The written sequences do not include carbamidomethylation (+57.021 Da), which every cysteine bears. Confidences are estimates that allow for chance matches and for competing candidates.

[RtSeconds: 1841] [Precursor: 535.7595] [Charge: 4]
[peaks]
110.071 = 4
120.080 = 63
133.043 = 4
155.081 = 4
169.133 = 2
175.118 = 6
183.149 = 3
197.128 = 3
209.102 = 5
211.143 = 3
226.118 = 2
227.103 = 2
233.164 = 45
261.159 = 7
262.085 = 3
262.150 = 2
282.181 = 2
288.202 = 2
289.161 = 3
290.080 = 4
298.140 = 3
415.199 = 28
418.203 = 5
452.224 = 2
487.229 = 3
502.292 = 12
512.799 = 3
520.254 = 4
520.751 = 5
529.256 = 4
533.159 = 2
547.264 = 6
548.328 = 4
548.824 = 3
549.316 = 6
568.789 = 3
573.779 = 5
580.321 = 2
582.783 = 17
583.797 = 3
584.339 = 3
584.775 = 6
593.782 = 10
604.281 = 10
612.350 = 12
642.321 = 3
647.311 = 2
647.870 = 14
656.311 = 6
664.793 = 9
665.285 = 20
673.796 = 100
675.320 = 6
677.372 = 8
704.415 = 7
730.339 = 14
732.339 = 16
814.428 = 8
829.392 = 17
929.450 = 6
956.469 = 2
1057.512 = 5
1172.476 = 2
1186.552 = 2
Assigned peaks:
175.118  y1
289.161  y2
418.203  y3
604.281  y4
675.320  y5
732.339  y6
829.392  y7
415.199  y7++
209.102  b2
452.224  b5
580.321  b6
677.372  b7
547.264  b11++
582.783  b12++
656.311  b13++
573.779  b12-H2O++
647.311  b13-H2O++
226.118  internal PGA
298.140  internal PEA
110.071  imm H
120.080  imm F
Peptide: HAGSVKPEASEAFPGAWENR
Probability correct: 99%
Could also be: none
PTMs: none; Chemical formula: C94H138N28O30; Mass error: -2.1 ppm; Explained intensity: 37%; Bonds covered: 13 of 19; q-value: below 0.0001; Protein: Apolipoprotein B receptor (APOBR, Q0VD83)
Probably co-isolated: FICEQDHQNFLR (3+, m/z 536.25): b2 261.159, y2 288.202, y4 549.316, y6 814.428, y7 929.450, y8 1057.512, b9 1172.476, y9 1186.552

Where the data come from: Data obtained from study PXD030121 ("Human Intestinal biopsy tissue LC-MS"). Species sampled: Homo sapiens. The sample: material: colon biopsy tissue; clinical group: severe ulcerative colitis; treatment: none (no infliximab history). Digested with trypsin. Acquired on Orbitrap Exploris 480 with HCD.